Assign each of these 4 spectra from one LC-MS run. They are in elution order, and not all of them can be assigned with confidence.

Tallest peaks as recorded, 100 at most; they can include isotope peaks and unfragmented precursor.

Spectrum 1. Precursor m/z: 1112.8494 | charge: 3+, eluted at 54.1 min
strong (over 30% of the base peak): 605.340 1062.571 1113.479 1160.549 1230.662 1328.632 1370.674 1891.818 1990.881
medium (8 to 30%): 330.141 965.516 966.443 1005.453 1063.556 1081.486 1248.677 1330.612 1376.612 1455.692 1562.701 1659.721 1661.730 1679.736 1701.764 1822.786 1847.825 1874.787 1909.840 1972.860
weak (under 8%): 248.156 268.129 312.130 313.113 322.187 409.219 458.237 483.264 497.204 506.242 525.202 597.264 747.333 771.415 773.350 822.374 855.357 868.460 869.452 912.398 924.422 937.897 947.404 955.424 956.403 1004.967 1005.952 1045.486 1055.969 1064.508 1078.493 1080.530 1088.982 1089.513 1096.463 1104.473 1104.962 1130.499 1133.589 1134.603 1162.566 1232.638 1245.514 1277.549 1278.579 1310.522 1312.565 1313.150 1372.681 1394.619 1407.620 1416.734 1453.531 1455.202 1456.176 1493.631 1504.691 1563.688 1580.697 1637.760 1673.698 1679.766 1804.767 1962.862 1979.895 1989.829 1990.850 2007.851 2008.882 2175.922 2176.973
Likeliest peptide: NSQPSTPSHTIQEHDYSVPAPPPPS[Phospho]PVSFR (90%)
Interpreted peaks:
322.187,y2
409.219,y3
605.340,y5
966.443,y8
1160.549,y10
1328.632,y12
1455.692,y26^2
330.141,b3
1407.620,b13
1659.721,b15
1822.786,b16
1909.840,b17
955.424,b17^2
2008.882,b18
1004.967,b18^2
2176.973,b20
1088.982,b20^2
771.415,y7-H3PO4
868.460,y8-H3PO4
965.516,y9-H3PO4
1045.486,y9-H2O
483.264,y9-H3PO4^2
1062.571,y10-H3PO4
1133.589,y11-H3PO4
1230.662,y12-H3PO4
1416.734,y14-H3PO4
1455.202,y27-H3PO4^2
312.130,b3-H2O
313.113,b3-NH3
497.204,b5-NH3
597.264,b6-H2O
1804.767,b16-H2O
1891.818,b17-H2O
1990.881,b18-H2O

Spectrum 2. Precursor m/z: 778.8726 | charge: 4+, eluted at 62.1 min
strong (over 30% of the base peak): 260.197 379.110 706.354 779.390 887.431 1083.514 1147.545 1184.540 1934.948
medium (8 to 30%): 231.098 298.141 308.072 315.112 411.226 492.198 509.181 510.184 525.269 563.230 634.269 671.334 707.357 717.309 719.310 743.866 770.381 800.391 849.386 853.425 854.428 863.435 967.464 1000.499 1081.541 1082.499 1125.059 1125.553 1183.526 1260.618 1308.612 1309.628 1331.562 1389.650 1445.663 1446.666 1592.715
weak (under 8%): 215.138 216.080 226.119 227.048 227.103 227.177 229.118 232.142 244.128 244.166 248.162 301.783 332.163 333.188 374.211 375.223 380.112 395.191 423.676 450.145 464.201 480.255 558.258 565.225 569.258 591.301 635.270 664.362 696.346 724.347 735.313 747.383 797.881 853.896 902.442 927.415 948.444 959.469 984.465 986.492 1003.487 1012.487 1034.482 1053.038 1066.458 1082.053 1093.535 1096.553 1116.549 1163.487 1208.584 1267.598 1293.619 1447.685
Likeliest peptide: C[Carbamidomethyl]M[Oxidation]ALAATESGGIDLLFHTNTESGKTDDLK picked at isotope +1 (99%)
Interpreted peaks:
260.197,y2
375.223,y3
591.301,y5
863.435,y8
1093.535,y10
1308.612,y12
1445.663,y13
853.425,y15^2
967.464,y17^2
984.465,y28^3
308.072,b2
379.110,b3
492.198,b4
563.230,b5
634.269,b6
735.313,b7
902.442,b17^2
315.112,b3-CH4SO
717.309,b7-H2O
464.201,a4
226.119,int(AAT-H2O)
244.128,int(AAT)
332.163,int(M[Oxidation]AL)
380.112,b3 isotope
635.270,b6 isotope
1446.666,y13 isotope

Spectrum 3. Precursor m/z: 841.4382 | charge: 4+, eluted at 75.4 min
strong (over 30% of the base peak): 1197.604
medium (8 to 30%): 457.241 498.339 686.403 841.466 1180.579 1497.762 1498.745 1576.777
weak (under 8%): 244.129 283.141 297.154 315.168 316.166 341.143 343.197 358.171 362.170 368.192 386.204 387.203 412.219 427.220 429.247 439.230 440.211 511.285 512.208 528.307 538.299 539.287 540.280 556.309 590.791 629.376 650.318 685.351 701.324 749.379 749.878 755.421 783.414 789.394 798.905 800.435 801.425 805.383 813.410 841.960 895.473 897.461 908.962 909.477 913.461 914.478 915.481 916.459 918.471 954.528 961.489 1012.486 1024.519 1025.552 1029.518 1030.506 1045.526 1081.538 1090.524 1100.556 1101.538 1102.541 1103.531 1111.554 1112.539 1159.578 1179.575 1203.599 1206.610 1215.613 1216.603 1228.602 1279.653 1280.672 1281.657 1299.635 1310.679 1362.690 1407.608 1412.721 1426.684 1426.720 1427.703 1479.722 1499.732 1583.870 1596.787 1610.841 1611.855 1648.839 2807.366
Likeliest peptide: VNTAAVPTPSSSKPIESPAFAIPANNN[Deamidated]GMPLIR (70%); else VNTAAVPTPSSSKPIESPAFAIPAN[Deamidated]NNGMPLIR (15%)
Interpreted peaks (best match):
498.339,y4
629.376,y5
686.403,y6
801.425,y7
1029.518,y9
1100.556,y10
1197.604,y11
1310.679,y12
315.168,b3
386.204,b4
457.241,b5
556.309,b6
1281.657,b26^2
1012.486,y9-NH3
1180.579,y11-NH3
590.791,y11-NH3^2
297.154,b3-H2O
368.192,b4-H2O
439.230,b5-H2O
440.211,b5-NH3
538.299,b6-H2O
539.287,b6-NH3
1648.839,b17-H2O
908.962,b19-H2O^2
909.477,b19-NH3^2
429.247,a5
244.129,int(TAA)
283.141,int(PAN)
316.166,int(PAF)
343.197,int(TAAV)
358.171,int(NTAA)
387.203,int(PAFA)
427.220,int(PIES)
512.208,int(PANNN[Deamidated])

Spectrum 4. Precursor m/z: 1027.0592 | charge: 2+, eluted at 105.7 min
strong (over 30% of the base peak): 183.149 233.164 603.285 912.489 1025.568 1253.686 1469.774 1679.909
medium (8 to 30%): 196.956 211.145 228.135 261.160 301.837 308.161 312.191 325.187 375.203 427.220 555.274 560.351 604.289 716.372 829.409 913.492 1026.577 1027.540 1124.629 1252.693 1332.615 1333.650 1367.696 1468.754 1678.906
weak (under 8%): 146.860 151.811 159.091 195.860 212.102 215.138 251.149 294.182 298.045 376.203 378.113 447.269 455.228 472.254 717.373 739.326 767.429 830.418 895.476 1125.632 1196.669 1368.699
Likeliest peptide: FLNPITDGAVLPVLHLNGY (99%)
Interpreted peaks:
603.285,y5
716.372,y6
912.489,y8
1124.629,y10
1252.693,y12
1468.754,y14
1678.906,y16
261.160,b2
375.203,b3
472.254,b4
895.476,y8-NH3
455.228,b4-NH3
233.164,a2
183.149,int(PI-CO)
211.145,int(PI)
212.102,int(NP)
215.138,int(IT)
228.135,int(LN)
251.149,int(LH)
294.182,int(PIT-H2O)
312.191,int(PIT)
325.187,int(LNP)
447.269,int(PVLH)
555.274,int(PITDGA)
560.351,int(PVLHL)
376.203,b3 isotope
604.289,y5 isotope
717.373,y6 isotope
913.492,y8 isotope
1125.632,y10 isotope
1253.686,y12 isotope

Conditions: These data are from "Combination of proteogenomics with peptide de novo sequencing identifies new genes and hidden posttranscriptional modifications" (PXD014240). organism=Sordaria macrospora. The sample: strain: R19027 (wild type); genotype: wild type; genome: PRJNA391581; material: mycelium; time: 7 days; medium: BMM liquid medium; method: trypsin digestion, pH 8. Protease used: trypsin.